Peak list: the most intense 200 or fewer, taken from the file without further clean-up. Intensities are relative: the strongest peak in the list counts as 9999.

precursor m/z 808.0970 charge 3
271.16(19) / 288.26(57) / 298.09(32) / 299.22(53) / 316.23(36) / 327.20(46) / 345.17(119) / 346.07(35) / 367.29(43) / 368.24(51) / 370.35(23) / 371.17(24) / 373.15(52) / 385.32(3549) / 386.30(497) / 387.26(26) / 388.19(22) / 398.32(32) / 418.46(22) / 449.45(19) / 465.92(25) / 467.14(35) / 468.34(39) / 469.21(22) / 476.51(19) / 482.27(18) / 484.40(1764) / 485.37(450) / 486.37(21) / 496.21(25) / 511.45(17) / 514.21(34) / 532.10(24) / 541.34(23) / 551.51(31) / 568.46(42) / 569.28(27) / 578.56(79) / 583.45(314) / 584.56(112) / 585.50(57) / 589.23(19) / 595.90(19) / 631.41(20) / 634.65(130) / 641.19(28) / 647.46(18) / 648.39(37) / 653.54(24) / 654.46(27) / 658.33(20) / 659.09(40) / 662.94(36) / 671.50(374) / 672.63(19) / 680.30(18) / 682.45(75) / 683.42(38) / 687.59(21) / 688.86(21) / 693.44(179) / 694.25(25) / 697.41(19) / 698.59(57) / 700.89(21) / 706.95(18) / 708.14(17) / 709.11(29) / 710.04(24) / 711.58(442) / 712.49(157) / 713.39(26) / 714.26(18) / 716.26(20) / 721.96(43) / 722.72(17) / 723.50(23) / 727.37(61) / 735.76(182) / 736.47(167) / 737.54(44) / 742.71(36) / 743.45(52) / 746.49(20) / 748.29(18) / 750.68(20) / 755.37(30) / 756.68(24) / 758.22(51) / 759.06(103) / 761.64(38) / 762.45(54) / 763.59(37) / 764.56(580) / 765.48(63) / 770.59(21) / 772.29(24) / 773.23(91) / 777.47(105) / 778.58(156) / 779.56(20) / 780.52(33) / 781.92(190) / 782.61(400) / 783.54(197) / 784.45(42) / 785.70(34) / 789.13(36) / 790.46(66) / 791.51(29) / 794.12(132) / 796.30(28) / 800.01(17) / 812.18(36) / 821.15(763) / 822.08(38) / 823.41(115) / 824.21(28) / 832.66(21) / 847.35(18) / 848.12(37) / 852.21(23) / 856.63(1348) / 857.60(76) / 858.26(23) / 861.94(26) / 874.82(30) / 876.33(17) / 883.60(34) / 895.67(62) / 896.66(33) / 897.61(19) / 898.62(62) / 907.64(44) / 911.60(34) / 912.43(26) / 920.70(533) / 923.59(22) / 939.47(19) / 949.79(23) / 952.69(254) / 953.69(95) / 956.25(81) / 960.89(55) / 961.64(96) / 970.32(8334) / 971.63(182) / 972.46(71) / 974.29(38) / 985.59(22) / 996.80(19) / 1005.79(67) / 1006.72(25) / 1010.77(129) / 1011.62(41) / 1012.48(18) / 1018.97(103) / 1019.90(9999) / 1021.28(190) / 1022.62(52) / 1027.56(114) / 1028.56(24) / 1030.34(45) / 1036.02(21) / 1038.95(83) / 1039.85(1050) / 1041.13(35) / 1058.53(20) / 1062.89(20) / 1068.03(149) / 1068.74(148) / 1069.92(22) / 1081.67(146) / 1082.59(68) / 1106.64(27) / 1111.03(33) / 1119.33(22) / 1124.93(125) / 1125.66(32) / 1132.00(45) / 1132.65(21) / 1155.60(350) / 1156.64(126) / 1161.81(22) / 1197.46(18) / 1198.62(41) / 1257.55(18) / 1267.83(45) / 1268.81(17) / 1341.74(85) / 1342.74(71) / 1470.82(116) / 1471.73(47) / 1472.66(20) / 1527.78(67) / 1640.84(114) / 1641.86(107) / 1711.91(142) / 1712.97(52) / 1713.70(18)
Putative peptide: [TMTpro]-YDVTDEQWEGLAQVVPLR
Match confidence: 0.90
Alternatives: none close
Mods: a TMTpro tag on the N-terminus | Calculated mass: 2421.2501 Da | Mass error: +7.9 ppm | Intensity explained: 70% | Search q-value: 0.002 | Observed mass: 2421.269 Da
Labelled peaks: 385.32 [y3], 386.30 [y3 isotope], 484.40 [y4], 485.37 [y4 isotope], 671.50 [b8++], 711.58 [y6], 712.49 [y6 isotope], 782.61 [y7], 856.63 [b12++], 952.69 [y9], 953.69 [y9 isotope], 970.32 [b14++], 1019.90 [b15++], 1155.60 [b7], 1156.64 [b7 isotope]

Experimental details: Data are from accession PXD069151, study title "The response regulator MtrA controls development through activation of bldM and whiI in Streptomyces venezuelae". The sample was taken from Streptomyces venezuelae. The study asks how the response regulator MtrA controls development in Streptomyces venezuelae, whose deletion mutant is bald on R2YE but sporulates on MYM agar. Wild-type and mtrA deletion strains were grown on MYM or R2YE (without glucose) agar and compared by TMT-multiplexed proteomics. The sample: strain: NRRL B-65442; material: mycelium from agar colonies; time: 5 days; mixed channels: wild type and mtrA deletion, each on MYM agar and R2YE agar; genome: NZ_CP018074.1. Proteolytic enzyme: trypsin. Acquisition: CID on Orbitrap Eclipse. The fragment scans are low resolution (about ±0.5 m/z).